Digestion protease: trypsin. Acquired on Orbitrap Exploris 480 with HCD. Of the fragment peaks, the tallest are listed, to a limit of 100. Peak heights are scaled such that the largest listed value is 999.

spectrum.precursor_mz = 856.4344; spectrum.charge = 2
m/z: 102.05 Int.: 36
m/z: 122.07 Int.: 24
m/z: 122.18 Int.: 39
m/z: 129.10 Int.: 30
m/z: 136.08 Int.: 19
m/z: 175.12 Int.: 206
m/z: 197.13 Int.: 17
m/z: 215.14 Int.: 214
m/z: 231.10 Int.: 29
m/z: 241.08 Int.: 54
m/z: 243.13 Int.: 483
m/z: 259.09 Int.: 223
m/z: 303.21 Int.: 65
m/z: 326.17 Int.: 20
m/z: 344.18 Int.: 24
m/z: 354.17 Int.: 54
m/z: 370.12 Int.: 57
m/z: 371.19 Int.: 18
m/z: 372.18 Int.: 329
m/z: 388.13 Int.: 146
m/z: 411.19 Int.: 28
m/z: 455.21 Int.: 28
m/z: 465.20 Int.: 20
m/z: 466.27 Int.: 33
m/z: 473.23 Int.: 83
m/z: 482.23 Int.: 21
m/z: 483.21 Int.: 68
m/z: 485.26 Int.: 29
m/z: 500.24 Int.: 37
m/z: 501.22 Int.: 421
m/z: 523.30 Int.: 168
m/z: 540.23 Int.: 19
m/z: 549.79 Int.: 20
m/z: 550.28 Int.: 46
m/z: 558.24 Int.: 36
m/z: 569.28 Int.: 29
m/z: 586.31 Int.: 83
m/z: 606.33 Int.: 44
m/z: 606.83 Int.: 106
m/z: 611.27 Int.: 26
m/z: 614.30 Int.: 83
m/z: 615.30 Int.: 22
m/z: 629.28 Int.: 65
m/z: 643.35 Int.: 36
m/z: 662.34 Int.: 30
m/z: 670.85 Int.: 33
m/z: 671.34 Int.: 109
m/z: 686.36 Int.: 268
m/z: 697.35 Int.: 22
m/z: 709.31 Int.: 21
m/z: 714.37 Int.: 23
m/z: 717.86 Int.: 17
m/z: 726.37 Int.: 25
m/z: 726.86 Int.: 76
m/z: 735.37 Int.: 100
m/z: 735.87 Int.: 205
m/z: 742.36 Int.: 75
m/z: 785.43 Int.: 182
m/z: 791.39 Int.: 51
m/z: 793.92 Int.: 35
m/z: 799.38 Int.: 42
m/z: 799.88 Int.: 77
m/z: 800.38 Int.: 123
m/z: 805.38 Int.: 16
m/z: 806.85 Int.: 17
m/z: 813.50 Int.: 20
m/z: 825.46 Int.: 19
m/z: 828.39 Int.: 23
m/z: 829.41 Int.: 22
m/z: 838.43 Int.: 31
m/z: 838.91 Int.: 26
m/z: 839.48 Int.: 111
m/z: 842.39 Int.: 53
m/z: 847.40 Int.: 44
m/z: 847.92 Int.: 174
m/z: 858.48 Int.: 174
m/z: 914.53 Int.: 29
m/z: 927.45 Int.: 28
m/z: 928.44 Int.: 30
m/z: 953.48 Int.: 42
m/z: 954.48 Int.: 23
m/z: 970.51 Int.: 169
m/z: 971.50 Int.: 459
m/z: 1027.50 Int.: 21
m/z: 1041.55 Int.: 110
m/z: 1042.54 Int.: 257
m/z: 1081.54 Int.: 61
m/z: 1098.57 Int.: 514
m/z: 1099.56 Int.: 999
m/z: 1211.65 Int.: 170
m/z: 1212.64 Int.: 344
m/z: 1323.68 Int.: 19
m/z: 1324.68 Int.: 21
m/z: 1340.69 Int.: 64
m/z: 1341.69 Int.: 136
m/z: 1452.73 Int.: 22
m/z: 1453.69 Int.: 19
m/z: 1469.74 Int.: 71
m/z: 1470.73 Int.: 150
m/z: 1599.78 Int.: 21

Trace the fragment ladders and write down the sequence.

Precursor at m/z 856.4344 and 2+, hence neutral mass 1710.854 Da.

y series (read from the C-terminus; start 19.018, water plus a proton):
y1 175.12: +156.10 = R
y2 303.21: +128.09 = K
y3 466.27: +163.06 = Y
y4 523.30: +57.03 = G
y5 686.36: +163.06 = Y
y6 785.43: +99.07 = V
y8 970.51: +185.08 = a gap consistent with A + N, or G + Q
y9 1041.55: +71.04 = A
y10 1098.57: +57.02 = G
y11 1211.65: +113.08 = L/I
y12 1340.69: +129.04 = E
y13 1469.74: +129.05 = E
From the last y ion to the whole peptide (MH+): 242.12 = a gap consistent with E + L/I, or K + N

Reading the b ions from the N-terminus, with a proton (1.007) as the start:
b2 243.13: +242.12 = a gap consistent with E + L/I, or K + N
b3 372.18: +129.05 = E
b4 501.22: +129.04 = E
b5 614.30: +113.08 = L/I
b 742.36: +128.06 = a gap consistent with Q, or A + G
b 927.45: +185.09 = a gap consistent with A + N, or G + Q

What the steps support is (242.12 Da)EELGA(185.09 Da)VYGYKR; they leave the rest open. Leu and Ile weigh the same, so both are written L.

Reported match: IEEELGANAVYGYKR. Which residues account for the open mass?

242.12 = IE (calculated 242.127)
185.09 = NA (calculated 185.080)
The peptide's calculated mass is 1710.858 Da.

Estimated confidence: confident
What each peak is: 102.05 is E immonium; 136.08 is Y immonium; 175.12 is y1; 215.14 is a2; 231.10 is internal EE-CO; 241.08 is internal EE-H2O; 243.13 is b2; 259.09 is internal EE; 303.21 is y2; 344.18 is a3; 354.17 is b3-H2O; 370.12 is internal EEE-H2O; 372.18 is b3; 388.13 is internal EEE; 466.27 is y3; 473.23 is a4; 483.21 is b4-H2O; 501.22 is b4; 523.30 is y4; 549.79 is y10++; 586.31 is a5; 606.33 is y11++; 614.30 is b5; 662.34 is y12-NH3++; 670.85 is y12++; 686.36 is y5; 714.37 is a7; 726.37 is y13-H2O++; 726.86 is y13-NH3++; 735.37 is y13++; 742.36 is b7; 785.43 is y6; 847.92 is p-NH3++; 927.45 is b9; 953.48 is y8-NH3; 970.51 is y8; 1041.55 is y9; 1081.54 is y10-NH3; 1098.57 is y10; 1211.65 is y11; 1340.69 is y12; 1469.74 is y13